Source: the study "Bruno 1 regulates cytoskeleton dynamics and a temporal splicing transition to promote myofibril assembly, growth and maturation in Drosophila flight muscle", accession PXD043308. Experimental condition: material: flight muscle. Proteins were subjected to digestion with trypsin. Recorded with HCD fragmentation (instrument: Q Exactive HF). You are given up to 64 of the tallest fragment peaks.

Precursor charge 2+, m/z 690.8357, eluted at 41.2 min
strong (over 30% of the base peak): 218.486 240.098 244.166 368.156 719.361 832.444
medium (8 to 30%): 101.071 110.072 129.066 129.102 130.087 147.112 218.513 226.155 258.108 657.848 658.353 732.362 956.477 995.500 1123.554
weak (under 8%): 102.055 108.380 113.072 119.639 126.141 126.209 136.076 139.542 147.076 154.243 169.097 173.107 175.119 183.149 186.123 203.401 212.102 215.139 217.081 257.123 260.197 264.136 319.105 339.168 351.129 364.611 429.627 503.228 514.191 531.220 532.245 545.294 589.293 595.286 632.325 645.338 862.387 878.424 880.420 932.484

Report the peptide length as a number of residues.
It contains 12 residues.

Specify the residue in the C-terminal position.
That is lysine (K).

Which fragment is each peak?
| m/z | ion |
|---|---|
| 147.112 | y1 |
| 244.166 | y2 |
| 545.294 | y5 |
| 632.325 | y6 |
| 719.361 | y7 |
| 832.444 | y8 |
| 995.500 | y9 |
| 1123.554 | y10 |
| 258.108 | b2 |
| 129.102 | y1-18 |
| 130.087 | y1-17 |
| 226.155 | y2-18 |
| 240.098 | b2-18 |
| 368.156 | b3-18 |
| 531.220 | b4-18 |
| 102.055 | a1 |
| 257.123 | int(QQ) |
| 101.071 | Q immonium |
| 136.076 | Y immonium |

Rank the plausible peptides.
{"EQQYISSSVDPK": "99%"}

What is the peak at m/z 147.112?
The m/z 147.112 peak is y1, meaning the last residue (K), charge 1+.

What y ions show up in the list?
y1, y2, y5, y6, y7, y8, y9 and y10.

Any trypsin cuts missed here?
None were missed.

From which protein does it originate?
Protein 4.1 homolog (cora, Q9V8R9), residues 1142 to 1153.